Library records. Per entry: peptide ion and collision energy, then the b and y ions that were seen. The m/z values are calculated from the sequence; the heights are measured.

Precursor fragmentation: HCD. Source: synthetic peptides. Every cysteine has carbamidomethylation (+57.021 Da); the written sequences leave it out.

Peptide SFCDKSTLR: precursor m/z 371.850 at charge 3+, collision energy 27
175.12 12 y1
235.11 5 b2
288.20 6 y2
302.69 5 y5++
360.21 6 y6++
389.25 11 y3
440.22 100 y7++
476.28 36 y4
513.76 34 y8++
604.38 18 y5
719.40 18 y6
879.44 3 y7

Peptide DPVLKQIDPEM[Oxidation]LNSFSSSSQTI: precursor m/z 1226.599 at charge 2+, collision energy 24
233.15 6 y2
312.16 21 b3
361.21 13 y3
425.24 22 b4
448.24 5 y4
535.27 8 y5
553.33 6 b5
622.30 11 y6
681.39 17 b6
709.34 19 y7
794.48 65 b7
856.40 12 y8
909.50 100 b8
943.44 8 y9
1046.50 6 b19++
1057.48 9 y10
1071.03 8 y19++
1110.53 19 b20++
1135.60 12 b10
1161.05 34 b21++
1169.09 6 y21++
1170.56 7 y11
1282.63 8 b11
1395.72 8 b12
1543.69 13 y14

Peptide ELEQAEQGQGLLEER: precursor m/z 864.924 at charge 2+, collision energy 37
175.12 51 y1
243.13 41 b2
304.16 64 y2
372.18 13 b3
433.20 31 y3
500.24 3 b4
546.29 42 y4
571.27 8 b5
659.37 12 y5
700.31 2 b6
716.39 58 y6
800.40 2 y14++
844.45 15 y7
901.47 100 y8
1029.53 67 y9
1158.57 73 y10
1229.61 67 y11
1357.67 16 y12
1486.71 10 y13

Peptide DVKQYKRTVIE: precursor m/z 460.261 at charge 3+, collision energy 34
148.06 100 y1
215.10 9 b2
261.14 15 y2
343.20 2 b3
373.23 3 y6++
454.76 2 y7++
459.76 3 b7++
471.26 6 b4
510.29 14 b8++
518.79 6 y8++
559.82 74 b9++
582.84 46 y9++
616.36 27 b10++
617.36 8 y5
632.37 4 y10++
634.32 2 b5
745.46 3 y6
908.52 6 y7
1019.56 1 b8
1036.58 3 y8
1118.63 1 b9

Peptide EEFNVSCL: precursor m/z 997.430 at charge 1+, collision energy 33
259.09 100 b2
292.13 63 y2
379.16 42 y3
406.16 58 b3
520.20 82 b4
619.27 78 b5
706.30 11 b6

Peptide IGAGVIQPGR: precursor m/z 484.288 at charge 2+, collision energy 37
171.11 64 b2
175.12 18 y1
232.14 3 y2
242.15 18 b3
285.67 2 y5++
299.17 13 b4
329.19 75 y3
398.24 10 b5
399.24 2 y8++
457.25 37 y4
570.34 100 y5
669.40 16 y6
726.43 48 y7
797.46 27 y8
854.48 93 y9

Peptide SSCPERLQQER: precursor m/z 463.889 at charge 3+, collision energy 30
175.07 5 b2
175.12 5 y1
415.24 4 y6++
432.22 2 y3
479.76 4 y7++
528.28 100 y8++
560.28 1 y4
608.30 42 y9++
651.81 7 y10++
673.36 2 y5

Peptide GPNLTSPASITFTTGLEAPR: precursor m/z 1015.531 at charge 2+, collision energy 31
155.08 4 b2
269.12 25 b3
272.17 9 y2
343.21 10 y3
382.21 9 b4
483.26 5 b5
570.29 12 b6
642.36 6 y6
743.40 6 y7
844.45 9 y8
991.52 10 y9
1092.57 30 y10
1205.65 12 y11
1292.68 15 y12
1363.72 5 y13
1460.77 100 y14
1547.81 47 y15
1648.85 32 y16
1761.94 5 y17

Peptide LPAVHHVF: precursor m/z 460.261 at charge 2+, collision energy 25
166.09 4 y1
211.14 6 b2
265.15 4 y2
282.18 2 b3
328.19 7 b6++
355.19 3 y6++
377.72 14 b7++
381.25 1 b4
402.21 4 y3
403.72 100 y7++
518.31 2 b5
539.27 6 y4
638.34 5 y5
655.37 8 b6
709.38 16 y6
754.44 2 b7
806.43 14 y7

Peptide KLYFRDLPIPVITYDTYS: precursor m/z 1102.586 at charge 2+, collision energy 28
242.19 3 b2
269.11 10 y2
370.16 5 y3
405.25 2 b3
485.19 5 y4
573.84 4 b9++
622.36 7 b10++
648.25 8 y5
671.90 32 b11++
708.42 3 b5
728.44 30 b12++
749.30 13 y6
778.96 30 b13++
823.45 11 b6
860.50 9 b14++
862.38 8 y7
918.01 48 b15++
936.53 25 b7
968.53 32 b16++
1033.58 3 b8
1050.06 32 b17++
1058.50 41 y9
1146.67 100 b9
1243.72 2 b10
1268.64 6 y11
1342.79 16 b11
1455.87 15 b12

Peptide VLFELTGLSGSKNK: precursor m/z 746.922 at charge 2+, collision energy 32
147.11 7 y1
213.16 55 b2
261.16 20 y2
360.23 19 b3
389.25 7 y3
446.25 1 y9++
476.28 5 y4
489.27 25 b4
502.79 9 y10++
533.30 16 y5
567.31 8 y11++
602.35 6 b5
620.34 33 y6
640.85 52 y12++
697.39 19 y13++
703.40 2 b6
733.42 15 y7
760.42 2 b7
790.44 64 y8
891.49 100 y9
1004.57 56 y10
1133.62 39 y11
1280.68 48 y12
1346.73 2 b13
1393.77 2 y13

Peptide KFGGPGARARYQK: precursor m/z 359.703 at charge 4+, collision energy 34
147.11 3 y1
349.53 15 y9+++
368.54 6 y10+++
387.55 3 y11+++
387.88 2 b11+++
390.21 2 b4
436.57 2 y12+++
475.27 15 y8++
523.80 20 y9++
544.29 4 b6
552.31 21 y10++
580.82 100 y11++
581.32 61 b11++
665.37 2 y5